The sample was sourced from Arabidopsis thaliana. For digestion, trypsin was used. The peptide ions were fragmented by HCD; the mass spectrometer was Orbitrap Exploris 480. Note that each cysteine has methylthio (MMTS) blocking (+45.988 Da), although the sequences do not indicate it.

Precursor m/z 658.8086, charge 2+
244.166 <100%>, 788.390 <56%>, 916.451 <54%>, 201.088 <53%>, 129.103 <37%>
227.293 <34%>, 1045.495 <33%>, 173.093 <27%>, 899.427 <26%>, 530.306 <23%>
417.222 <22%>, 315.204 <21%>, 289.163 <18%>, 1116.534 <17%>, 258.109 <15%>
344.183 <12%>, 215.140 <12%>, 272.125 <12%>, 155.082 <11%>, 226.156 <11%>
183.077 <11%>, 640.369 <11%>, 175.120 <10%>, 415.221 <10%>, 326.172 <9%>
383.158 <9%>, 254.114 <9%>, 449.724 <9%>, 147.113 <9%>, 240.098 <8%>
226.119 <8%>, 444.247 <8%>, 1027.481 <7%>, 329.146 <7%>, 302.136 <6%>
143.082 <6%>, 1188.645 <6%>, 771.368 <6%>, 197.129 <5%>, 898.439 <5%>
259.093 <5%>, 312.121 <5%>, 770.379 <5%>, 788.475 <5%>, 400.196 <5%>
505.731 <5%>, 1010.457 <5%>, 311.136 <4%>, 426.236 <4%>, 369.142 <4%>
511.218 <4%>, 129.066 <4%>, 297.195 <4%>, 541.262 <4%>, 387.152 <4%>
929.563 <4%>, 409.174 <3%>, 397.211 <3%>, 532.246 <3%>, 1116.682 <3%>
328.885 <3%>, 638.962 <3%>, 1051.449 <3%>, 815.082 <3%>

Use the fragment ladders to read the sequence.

Precursor: m/z 658.8086; charge: 2+; neutral mass: 1315.603 Da.

From the C-terminus, the y series, with water plus one proton (19.018) as its origin:
y1 175.120: +156.102 = R
y2 289.163: +114.043 = N
y3 417.222: +128.059 = Q
y4 530.306: +113.084 = L/I
y6 788.390: +258.084 = possibly E + E
y7 916.451: +128.061 = Q
y8 1045.495: +129.044 = E
y9 1116.534: +71.039 = A
Final y -> MH+: 200.08 = a gap that fits A + E (order open)

b series from the N-terminal end, starting value H+ (1.007):
b2 201.088: +200.081 = a gap that fits A + E (order open)
b3 272.125: +71.037 = A

That gives <gap 200.081>AEQ<gap 258.084>LQNR; these steps do not settle the rest. I and L are not distinguished.

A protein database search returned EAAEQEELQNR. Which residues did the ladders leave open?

200.081: EA, 200.080 by calculation
258.084: EE, 258.085 by calculation
Peptide mass: 1315.600 Da (calculated).

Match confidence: 99%
Annotated peaks:
  143.082 AA internal
  173.093 a2
  175.120 y1
  183.077 b2-H2O
  201.088 b2
  240.098 EQ-H2O internal
  254.114 b3-H2O
  258.109 EQ internal
  259.093 EE internal
  272.125 b3
  289.163 y2
  311.136 AEQ-H2O internal
  329.146 AEQ internal
  369.142 EQE-H2O internal
  383.158 b4-H2O
  387.152 EQE internal
  400.196 y3-NH3
  417.222 y3
  449.724 y7-H2O^2
  511.218 b5-H2O
  530.306 y4
  770.379 y6-H2O
  771.368 y6-NH3
  788.390 y6
  898.439 y7-H2O
  899.427 y7-NH3
  916.451 y7
  1027.481 y8-H2O
  1045.495 y8
  1116.534 y9